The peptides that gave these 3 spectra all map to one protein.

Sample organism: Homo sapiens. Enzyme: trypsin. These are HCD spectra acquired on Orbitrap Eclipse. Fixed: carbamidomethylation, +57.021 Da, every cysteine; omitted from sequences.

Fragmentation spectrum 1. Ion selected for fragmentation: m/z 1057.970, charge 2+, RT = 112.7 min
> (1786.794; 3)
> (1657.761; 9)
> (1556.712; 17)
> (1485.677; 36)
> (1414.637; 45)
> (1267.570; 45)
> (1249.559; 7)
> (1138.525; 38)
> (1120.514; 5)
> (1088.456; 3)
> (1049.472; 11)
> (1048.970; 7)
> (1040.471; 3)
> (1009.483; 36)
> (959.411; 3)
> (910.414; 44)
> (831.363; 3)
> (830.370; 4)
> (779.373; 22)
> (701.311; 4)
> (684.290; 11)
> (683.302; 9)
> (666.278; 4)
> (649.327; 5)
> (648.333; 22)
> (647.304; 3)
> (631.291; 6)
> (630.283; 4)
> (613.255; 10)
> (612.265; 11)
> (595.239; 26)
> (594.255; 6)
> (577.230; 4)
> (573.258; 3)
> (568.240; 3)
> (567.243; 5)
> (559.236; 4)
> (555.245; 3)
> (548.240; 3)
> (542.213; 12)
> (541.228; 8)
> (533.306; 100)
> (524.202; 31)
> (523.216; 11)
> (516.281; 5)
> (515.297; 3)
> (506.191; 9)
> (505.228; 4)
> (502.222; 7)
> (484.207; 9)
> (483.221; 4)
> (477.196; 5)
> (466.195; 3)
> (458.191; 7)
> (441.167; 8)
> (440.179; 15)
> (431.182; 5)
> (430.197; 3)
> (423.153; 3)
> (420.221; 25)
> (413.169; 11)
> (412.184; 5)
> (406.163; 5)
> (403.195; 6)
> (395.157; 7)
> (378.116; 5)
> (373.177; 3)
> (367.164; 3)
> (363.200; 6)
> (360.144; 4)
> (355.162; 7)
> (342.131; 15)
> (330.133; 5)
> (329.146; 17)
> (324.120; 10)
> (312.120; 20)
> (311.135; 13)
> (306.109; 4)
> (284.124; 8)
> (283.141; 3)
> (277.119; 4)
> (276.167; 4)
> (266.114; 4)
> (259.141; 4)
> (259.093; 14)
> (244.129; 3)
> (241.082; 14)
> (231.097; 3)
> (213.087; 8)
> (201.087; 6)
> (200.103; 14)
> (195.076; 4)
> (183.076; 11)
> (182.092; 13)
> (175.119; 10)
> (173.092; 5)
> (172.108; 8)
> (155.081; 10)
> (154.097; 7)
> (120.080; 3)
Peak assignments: 175.119 is y1+; 276.167 is y2+; 363.200 is y3+; 420.221 is y4+; 533.306 is y5+; 648.333 is y6+; 779.373 is y7+; 910.414 is y8+; 1009.483 is y9+; 1138.525 is y10+; 1267.570 is y11+; 1414.637 is y12+; 1485.677 is y13+; 1556.712 is y14+; 1657.761 is y15+; 1786.794 is y16+; 200.103 is b2+; 329.146 is b3+; 458.191 is b4+; 559.236 is b5+; 701.311 is b7+; 259.141 is y2-NH3+; 403.195 is y4-NH3+; 515.297 is y5-H2O+; 516.281 is y5-NH3+; 1120.514 is y10-H2O+; 1249.559 is y11-H2O+; 182.092 is b2-H2O+; 183.076 is b2-NH3+; 311.135 is b3-H2O+; 312.120 is b3-NH3+; 440.179 is b4-H2O+; 441.167 is b4-NH3+; 541.228 is b5-H2O+; 542.213 is b5-NH3+; 612.265 is b6-H2O+; 683.302 is b7-H2O+; 684.290 is b7-NH3+; 830.370 is b8-H2O+; 959.411 is b9-H2O+; 1088.456 is b10-H2O+; 172.108 is a2+; 430.197 is a4+; 1048.970 is p-H2O++; 155.081 is TA-H2O internal; 173.092 is TA internal; 201.087 is AE internal; 213.087 is ET-H2O internal; 231.097 is ET internal; 241.082 is EE-H2O internal; 244.129 is TAA internal; 259.093 is EE internal; 277.119 is FE internal; 330.133 is AEE internal; 378.116 is MMD internal; 406.163 is FEE internal; 431.182 is AEET internal; 477.196 is AFEE internal; 505.228 is FEEV internal; 120.080 is immonium F; 1049.472 is p-H2O++ M+1
Proposed sequence: QAEETAAFEEVMMDIGSTR (confidence 99%)

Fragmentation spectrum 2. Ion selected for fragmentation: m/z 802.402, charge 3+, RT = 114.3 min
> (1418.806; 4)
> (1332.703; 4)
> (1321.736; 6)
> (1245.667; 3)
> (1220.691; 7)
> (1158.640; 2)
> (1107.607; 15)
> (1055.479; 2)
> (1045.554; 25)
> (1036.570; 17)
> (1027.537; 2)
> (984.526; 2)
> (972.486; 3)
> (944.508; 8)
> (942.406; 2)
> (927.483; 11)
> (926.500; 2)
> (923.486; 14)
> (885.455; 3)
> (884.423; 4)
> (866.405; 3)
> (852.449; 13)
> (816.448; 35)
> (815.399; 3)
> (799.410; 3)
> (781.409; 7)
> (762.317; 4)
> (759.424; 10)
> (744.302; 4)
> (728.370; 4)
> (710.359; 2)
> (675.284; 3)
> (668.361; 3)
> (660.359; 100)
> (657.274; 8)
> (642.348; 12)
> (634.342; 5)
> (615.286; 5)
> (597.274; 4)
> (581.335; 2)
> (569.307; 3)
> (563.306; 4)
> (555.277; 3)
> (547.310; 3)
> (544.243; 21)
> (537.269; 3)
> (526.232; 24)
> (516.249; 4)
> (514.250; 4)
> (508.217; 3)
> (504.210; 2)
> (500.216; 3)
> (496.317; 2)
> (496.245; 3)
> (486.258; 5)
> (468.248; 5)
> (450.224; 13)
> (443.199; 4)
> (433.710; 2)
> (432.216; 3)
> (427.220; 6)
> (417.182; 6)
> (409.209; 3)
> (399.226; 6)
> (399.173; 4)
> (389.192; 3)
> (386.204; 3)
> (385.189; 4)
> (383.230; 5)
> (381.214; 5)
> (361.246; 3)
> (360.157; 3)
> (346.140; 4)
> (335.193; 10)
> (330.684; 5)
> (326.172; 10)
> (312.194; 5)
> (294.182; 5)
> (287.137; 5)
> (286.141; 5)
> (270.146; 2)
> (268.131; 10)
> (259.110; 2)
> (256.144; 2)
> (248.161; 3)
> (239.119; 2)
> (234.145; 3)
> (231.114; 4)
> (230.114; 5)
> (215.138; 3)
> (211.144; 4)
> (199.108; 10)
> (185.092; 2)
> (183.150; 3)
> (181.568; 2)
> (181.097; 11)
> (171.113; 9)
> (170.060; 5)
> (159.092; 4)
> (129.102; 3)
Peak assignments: 234.145 is y2+; 335.193 is y3+; 450.224 is y4+; 563.306 is y5+; 660.359 is y6+; 330.684 is y6++; 759.424 is y7+; 816.448 is y8+; 944.508 is y9+; 1045.554 is y10+; 1158.640 is y11+; 1245.667 is y12+; 1332.703 is y13+; 259.110 is b2+; 346.140 is b3+; 443.199 is b4+; 544.243 is b5+; 675.284 is b6+; 762.317 is b7+; 129.102 is y1-H2O+; 159.092 is y3-H2O++; 432.216 is y4-H2O+; 642.348 is y6-H2O+; 799.410 is y8-NH3+; 926.500 is y9-H2O+; 927.483 is y9-NH3+; 1027.537 is y10-H2O+; 526.232 is b5-H2O+; 657.274 is b6-H2O+; 744.302 is b7-H2O+; 942.406 is b9-H2O+; 1055.479 is b10-H2O+; 231.114 is a2+; 516.249 is a5+; 171.113 is PT-CO internal; 181.097 is PT-H2O internal; 183.150 is PL-CO internal; 185.092 is SP internal; 199.108 is PT internal; 211.144 is PL internal; 215.138 is TL internal; 230.114 is TQ internal; 268.131 is SPT-H2O internal; 286.141 is SPT internal; 287.137 is TQG internal; 294.182 is PTL-H2O internal; 312.194 is PTL internal; 326.172 is PLD internal; 386.204 is TQGV internal; 399.226 is SPTL internal; 417.182 is SPTM internal; 427.220 is PLDT internal; 486.258 is PTLSS internal; 514.250 is PLDTS internal; 615.286 is PTMSPT internal
Proposed sequence: (-17.03)-QFSPTMSPTLSSITQGVPLDTSK (confidence 99%)

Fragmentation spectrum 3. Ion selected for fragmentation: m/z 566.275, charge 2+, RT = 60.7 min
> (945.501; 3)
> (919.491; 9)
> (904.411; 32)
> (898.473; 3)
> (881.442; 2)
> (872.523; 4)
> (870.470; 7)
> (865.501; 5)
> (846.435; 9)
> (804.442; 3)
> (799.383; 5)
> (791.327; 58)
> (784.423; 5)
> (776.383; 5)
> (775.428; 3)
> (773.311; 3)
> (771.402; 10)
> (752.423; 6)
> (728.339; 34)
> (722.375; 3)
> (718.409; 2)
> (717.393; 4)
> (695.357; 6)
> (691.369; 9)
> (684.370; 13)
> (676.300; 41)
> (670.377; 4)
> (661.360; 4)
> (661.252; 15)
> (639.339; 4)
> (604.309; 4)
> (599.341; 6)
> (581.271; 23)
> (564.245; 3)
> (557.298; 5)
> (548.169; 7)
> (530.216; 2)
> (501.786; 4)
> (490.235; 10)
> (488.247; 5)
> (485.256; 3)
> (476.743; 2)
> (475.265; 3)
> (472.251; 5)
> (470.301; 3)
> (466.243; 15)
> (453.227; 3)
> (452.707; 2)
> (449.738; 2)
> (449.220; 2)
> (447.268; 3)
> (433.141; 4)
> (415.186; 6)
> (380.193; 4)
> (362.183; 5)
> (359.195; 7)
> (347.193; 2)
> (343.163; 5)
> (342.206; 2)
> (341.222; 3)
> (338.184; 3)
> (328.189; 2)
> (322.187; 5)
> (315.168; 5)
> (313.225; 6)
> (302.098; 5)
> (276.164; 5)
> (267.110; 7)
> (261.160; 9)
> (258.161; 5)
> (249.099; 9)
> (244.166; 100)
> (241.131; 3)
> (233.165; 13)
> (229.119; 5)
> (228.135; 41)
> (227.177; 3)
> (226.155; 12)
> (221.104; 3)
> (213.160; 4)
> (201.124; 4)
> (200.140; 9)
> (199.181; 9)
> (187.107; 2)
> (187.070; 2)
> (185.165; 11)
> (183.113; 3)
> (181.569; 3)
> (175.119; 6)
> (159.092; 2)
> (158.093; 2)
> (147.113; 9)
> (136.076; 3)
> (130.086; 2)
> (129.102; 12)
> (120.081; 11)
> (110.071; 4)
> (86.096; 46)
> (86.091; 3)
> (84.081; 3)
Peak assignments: 147.113 is y1+; 244.166 is y2+; 359.195 is y3+; 490.235 is y4+; 676.300 is y6+; 791.327 is y7+; 904.411 is y8+; 452.707 is y8++; 228.135 is b3+; 341.222 is b4+; 129.102 is y1-H2O+; 130.086 is y1-NH3+; 226.155 is y2-H2O+; 773.311 is y7-H2O+; 200.140 is a3+; 313.225 is a4+; 187.070 is GE internal; 199.181 is IL-CO internal; 201.124 is LD-CO internal; 227.177 is IL internal; 229.119 is LD internal; 302.098 is DGE internal; 342.206 is ILD internal; 415.186 is LDGE internal; 433.141 is DGEM internal; 84.081 is immonium K-NH3; 86.096 is immonium L/I
Proposed sequence: GGILDGEMDPK (confidence 90%)
Probable second peptide in the scan: WVEISNEVR, charge 2, m/z 566.29; its peaks: 175.119 is y1+; 604.309 is y5+; 717.393 is y6+; 846.435 is y7+; 945.501 is y8+

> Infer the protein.
CREB-regulated transcription coactivator 2 (CRTC2, Q53ET0).

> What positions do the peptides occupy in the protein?
QAEETAAFEEVMMDIGSTR (33-51), GGILDGEMDPK (202-212), QFSPTMSPTLSSITQGVPLDTSK (454-476).

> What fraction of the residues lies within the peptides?
The peptides include 53 of the 693 residues of the protein (8%).